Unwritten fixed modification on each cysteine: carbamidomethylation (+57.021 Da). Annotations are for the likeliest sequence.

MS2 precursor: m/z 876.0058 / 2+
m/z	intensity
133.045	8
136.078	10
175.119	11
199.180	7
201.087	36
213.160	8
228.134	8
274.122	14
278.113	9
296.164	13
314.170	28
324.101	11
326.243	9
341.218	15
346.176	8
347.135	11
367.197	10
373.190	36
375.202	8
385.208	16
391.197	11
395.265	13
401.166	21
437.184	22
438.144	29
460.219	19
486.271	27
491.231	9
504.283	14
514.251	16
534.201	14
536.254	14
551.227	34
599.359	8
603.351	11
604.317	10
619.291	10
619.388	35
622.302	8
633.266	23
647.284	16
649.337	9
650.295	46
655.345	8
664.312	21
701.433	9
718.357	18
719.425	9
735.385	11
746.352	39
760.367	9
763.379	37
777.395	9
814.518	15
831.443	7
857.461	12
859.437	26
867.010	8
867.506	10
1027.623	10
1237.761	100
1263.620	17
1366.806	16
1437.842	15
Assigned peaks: y1 +R (175.119); y6 (701.433); y7 +I (814.518); y9 +NV (1027.623); y11 +PL (1237.761); y11 2+ (619.388); y12 +E (1366.806); y13 +A (1437.842); y13 2+ (719.425); b2 +EA (201.087); b3 +I (314.170); b4 +A (385.208); b5 +E (514.251); b3-H2O (296.164); b4-H2O (367.197)
Call: EAIAEPLNVIVEAVKR - 99%
Mods: none; Elemental formula: C78H135N21O24; Monoisotopic mass: 1749.9989 Da; Mass error: -1.0 ppm; Matched intensity: 31%; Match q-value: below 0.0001; Precursor neutral mass: 1749.997 Da

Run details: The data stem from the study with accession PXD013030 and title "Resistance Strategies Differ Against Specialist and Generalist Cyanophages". The sample: organism: Synechococcus; treatment: cyanophage infection. The sample was digested using trypsin. The peptide ions were fragmented by HCD; the mass spectrometer was Q Exactive.